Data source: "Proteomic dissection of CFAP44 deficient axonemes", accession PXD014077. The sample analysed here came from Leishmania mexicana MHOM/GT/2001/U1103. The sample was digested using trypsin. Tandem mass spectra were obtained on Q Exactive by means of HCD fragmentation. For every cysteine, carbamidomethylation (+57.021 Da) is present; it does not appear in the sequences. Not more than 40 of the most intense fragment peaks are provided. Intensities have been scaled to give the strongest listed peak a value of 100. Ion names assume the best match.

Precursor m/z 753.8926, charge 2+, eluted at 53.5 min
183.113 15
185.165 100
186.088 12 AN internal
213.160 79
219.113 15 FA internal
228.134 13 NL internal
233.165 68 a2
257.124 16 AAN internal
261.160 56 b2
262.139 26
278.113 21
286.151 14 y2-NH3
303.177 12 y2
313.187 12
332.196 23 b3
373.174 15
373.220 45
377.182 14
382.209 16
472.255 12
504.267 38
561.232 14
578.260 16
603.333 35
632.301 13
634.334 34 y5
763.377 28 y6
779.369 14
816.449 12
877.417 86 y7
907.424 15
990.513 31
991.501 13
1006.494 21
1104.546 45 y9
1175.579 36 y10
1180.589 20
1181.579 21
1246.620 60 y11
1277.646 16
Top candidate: IFAANLNESMLQR (near certain)
PTMs: none
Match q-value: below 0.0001
Source protein: Bystin (LMXM_29_0480, E9B0H3)
Residues: 267-279
Precursor neutral mass: 1505.771 Da
Likely co-fragmented peptide: VMSALVQFGSDPTR, 2+, precursor 754.39. Ions: 373.220 = y3; 632.301 = y6; 779.369 = y7; 907.424 = y8; 1006.494 = y9; 1277.646 = y12